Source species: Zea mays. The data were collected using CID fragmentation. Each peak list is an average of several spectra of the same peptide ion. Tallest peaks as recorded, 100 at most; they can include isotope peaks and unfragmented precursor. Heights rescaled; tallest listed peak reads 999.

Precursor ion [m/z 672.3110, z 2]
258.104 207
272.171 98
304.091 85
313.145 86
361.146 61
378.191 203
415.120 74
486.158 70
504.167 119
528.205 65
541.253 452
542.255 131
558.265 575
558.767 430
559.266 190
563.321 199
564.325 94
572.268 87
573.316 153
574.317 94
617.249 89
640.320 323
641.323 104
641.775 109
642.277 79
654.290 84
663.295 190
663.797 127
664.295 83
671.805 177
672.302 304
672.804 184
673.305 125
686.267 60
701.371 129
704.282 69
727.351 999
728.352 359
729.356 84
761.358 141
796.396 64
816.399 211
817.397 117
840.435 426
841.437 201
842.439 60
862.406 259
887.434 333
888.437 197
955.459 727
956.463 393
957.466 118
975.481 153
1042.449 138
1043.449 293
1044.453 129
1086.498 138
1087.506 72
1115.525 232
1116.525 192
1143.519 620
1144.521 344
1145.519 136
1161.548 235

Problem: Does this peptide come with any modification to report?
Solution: No modification to report.

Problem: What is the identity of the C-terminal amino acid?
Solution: K (lysine).

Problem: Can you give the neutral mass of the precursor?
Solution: 1342.607 Da, found by subtracting 1.00728 from the m/z and multiplying the difference by 2.

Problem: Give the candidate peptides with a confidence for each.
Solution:
1) AEGMDLSVYGSSK (0.99)

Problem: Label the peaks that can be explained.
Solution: 378.191 y4, 541.253 y5, 640.320 y6, 727.351 y7, 840.435 y8, 955.459 y9, 1086.498 y10, 1143.519 y11, 572.268 y11++, 258.104 b3, 504.167 b5, 617.249 b6, 704.282 b7, 486.158 b5-H2O, 686.267 b7-H2O, 663.295 prec-H2O++, 672.302 prec++, 304.091 int. GMD, 542.255 y5 13C, 641.323 y6 13C, 663.797 prec-H2O++ 13C, 664.295 prec-H2O++ 13C2, 672.804 prec++ 13C, 673.305 prec++ 13C2, 728.352 y7 13C, 729.356 y7 13C2, 841.437 y8 13C, 842.439 y8 13C2, 956.463 y9 13C, 957.466 y9 13C2, 1087.506 y10 13C, 1144.521 y11 13C, 1145.519 y11 13C2

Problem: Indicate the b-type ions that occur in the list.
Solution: b3, b5, b6 and b7.

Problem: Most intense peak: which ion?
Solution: You are looking at y7 at m/z 727.351, which corresponds to the last 7 residues (SVYGSSK), charge 1+.